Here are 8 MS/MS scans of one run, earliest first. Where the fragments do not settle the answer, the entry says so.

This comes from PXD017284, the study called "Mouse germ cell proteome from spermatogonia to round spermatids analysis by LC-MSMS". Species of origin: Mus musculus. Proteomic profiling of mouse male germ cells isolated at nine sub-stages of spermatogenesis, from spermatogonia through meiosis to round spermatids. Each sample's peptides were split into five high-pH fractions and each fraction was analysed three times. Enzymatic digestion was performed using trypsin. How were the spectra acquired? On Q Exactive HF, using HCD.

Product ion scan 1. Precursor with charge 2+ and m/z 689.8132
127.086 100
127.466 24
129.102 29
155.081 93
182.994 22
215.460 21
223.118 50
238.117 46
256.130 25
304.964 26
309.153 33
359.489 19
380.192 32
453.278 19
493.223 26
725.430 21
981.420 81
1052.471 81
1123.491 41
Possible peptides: unknown
Measured neutral mass: 1377.612 Da

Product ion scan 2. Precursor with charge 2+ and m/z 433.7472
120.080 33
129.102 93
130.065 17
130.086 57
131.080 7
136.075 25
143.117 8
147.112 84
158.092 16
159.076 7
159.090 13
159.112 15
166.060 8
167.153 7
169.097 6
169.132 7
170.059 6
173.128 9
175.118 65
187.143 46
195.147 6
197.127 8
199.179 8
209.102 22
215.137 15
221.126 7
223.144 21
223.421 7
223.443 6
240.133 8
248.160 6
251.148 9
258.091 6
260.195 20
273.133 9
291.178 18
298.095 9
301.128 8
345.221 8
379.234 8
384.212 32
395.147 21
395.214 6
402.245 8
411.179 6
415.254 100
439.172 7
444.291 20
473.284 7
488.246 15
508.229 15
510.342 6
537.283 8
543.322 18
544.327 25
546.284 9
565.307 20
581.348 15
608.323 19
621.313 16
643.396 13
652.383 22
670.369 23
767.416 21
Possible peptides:
1) VPC[Carbamidomethyl]HLLK - 70%
2) something unlisted - 30%
Measured neutral mass: 865.480 Da
Annotated peaks:
* 129.10 = y1-H2O
* 147.11 = y1
* 130.09 = y1-NH3
* 384.21 = y6++
* 670.37 = y5
* 395.15 = internal-PC[Carbamidomethyl]H
* 767.42 = y6
* 260.20 = y2
* 621.31 = internal-PC[Carbamidomethyl]HLL
* 508.23 = internal-PC[Carbamidomethyl]HL
* 197.13 = b2
* 169.13 = a2
* 411.18 = internal-C[Carbamidomethyl]HL
* 510.34 = y4

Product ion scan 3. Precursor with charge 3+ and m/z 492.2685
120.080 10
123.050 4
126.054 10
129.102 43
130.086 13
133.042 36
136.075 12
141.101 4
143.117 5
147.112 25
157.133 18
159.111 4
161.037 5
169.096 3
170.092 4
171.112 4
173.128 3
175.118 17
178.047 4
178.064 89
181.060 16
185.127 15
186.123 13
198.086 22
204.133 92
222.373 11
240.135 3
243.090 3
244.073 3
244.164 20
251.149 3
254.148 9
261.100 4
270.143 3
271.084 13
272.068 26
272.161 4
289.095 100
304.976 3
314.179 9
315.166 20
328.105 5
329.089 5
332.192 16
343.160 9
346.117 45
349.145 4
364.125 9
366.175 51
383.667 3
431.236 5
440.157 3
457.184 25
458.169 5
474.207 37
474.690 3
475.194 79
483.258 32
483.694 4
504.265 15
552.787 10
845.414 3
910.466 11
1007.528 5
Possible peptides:
1) IASVPPPLHNSSQK - 80%
2) something unlisted - 20%
Measured neutral mass: 1473.784 Da
Annotated peaks:
* 129.10 = y1-H2O
* 147.11 = y1
* 244.16 = a3
* 157.13 = a2
* 504.27 = y9++
* 185.13 = b2
* 130.09 = y1-NH3
* 910.47 = y8
* 552.79 = y10++
* 254.15 = b3-H2O
* 1007.53 = y9
* 272.16 = b3

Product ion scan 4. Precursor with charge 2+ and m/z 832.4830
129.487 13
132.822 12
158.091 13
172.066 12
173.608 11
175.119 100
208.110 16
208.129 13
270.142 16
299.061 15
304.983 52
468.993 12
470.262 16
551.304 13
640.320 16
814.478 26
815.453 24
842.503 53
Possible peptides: unassigned
Measured neutral mass: 1662.951 Da

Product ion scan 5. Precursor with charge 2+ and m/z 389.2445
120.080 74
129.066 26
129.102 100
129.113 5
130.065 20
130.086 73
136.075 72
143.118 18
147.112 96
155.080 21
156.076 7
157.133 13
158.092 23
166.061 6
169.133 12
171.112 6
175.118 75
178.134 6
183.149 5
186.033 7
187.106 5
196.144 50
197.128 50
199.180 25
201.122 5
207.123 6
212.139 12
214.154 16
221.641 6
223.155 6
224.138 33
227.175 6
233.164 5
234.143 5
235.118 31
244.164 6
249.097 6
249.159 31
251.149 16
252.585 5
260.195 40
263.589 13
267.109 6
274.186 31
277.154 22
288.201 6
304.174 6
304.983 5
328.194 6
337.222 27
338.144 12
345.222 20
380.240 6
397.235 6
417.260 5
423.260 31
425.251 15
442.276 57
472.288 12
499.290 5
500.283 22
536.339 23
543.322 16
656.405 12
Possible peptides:
1) AGLLYLK - 75%
2) something unlisted - 25%
Measured neutral mass: 776.474 Da
Annotated peaks:
* 129.10 = y1-H2O
* 147.11 = y1
* 130.09 = y1-NH3
* 136.08 = Y immonium
* 260.20 = y2
* 224.14 = b3-H2O
* 423.26 = y3
* 337.22 = b4-H2O
* 129.07 = b2
* 536.34 = y4
* 500.28 = b5-H2O
* 214.15 = a3
* 380.24 = precursor-H2O++

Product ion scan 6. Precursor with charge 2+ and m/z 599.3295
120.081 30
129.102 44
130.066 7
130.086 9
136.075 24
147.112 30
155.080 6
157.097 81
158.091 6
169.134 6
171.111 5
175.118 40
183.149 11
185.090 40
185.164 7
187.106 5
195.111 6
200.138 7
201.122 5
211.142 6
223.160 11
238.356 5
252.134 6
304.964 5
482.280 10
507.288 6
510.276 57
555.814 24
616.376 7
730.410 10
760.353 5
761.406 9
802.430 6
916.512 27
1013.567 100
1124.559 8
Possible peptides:
1) SPPSVNSVAALR - 95%
Bonds covered: 6 of 11
Protein: Centriole and centriolar satellite protein OFD1 (Ofd1, Q80Z25)
Measured neutral mass: 1196.644 Da
Annotated peaks:
* 1013.57 = y10
* 157.10 = a2
* 185.09 = b2
* 175.12 = y1
* 916.51 = y9
* 555.81 = y11++
* 730.41 = y7
* 616.38 = y6
* 158.09 = y1-NH3
* 507.29 = y10++
* 195.11 = internal-PP
* 171.11 = internal-VA
* 187.11 = internal-SV

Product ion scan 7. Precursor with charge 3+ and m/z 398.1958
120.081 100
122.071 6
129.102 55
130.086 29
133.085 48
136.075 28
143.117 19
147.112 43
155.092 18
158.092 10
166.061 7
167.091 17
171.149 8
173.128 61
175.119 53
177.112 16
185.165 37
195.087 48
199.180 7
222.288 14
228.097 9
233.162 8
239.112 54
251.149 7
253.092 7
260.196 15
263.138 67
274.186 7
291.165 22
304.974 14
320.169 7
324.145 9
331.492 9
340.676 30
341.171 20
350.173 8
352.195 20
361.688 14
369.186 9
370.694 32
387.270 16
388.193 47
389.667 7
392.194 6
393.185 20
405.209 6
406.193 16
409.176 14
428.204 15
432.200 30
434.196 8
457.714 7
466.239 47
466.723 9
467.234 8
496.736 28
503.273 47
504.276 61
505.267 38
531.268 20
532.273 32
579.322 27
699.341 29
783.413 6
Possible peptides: unidentified
Measured neutral mass: 1191.566 Da

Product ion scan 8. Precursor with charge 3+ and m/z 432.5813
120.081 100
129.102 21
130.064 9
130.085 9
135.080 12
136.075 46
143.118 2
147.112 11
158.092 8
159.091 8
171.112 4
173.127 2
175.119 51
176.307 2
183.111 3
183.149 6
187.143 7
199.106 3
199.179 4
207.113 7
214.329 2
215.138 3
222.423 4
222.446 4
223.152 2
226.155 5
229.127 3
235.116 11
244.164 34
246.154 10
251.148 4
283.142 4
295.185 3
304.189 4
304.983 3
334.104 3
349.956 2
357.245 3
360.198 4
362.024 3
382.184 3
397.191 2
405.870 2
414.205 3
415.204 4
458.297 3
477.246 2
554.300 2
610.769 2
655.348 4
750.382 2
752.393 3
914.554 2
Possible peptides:
1) FPHLEITTLPK - 60%
2) something unlisted - 40%
Measured neutral mass: 1294.722 Da
Annotated peaks:
* 120.08 = F immonium
* 244.16 = y2
* 129.10 = y1-H2O
* 147.11 = y1
* 130.09 = y1-NH3
* 226.16 = y2-H2O
* 360.20 = b6-H2O++
* 458.30 = y4
* 357.25 = y3
* 382.18 = b3
* 477.25 = internal-PHLE
* 914.55 = y8